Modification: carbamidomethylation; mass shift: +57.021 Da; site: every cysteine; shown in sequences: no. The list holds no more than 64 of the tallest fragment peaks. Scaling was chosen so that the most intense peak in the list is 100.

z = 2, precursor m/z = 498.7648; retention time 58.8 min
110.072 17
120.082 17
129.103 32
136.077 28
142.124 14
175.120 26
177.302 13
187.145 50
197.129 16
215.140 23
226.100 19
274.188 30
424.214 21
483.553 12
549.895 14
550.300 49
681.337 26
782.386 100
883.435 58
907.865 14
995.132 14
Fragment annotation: 120.082 is immonium F, 175.120 is y1, 187.145 is a2, 197.129 is b2-H2O, 215.140 is b2, 274.188 is y2, 550.300 is y4, 681.337 is y5, 782.386 is y6, 883.435 is y7
Possible identities:
- LTTMFEVR	near certain
Modified residues: none | Theoretical neutral mass: 995.5110 Da | Explained intensity: 67% | Cleavages seen: 6 of 7 | From protein: Proline-rich protein 33 (PRR33, A0A6J0TBM4) | Residues: 497-504 | Residues the ladder does not order: F5-E6

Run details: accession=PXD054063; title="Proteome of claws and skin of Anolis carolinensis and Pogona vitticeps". Species listed for the study: Anolis carolinensis and Pogona vitticeps. The study tests whether genes linked to claws (hair keratin homologs and epidermal differentiation complex genes EDYM1 and EDCCs) are expressed as proteins in lizard claws. Claws or claw-bearing toes and skin of the green anole and bearded dragon were compared by shotgun proteomics. Conditions of this sample: material: back skin. Enzyme: trypsin. Precursors were fragmented using HCD; instrument: Orbitrap Exploris 480.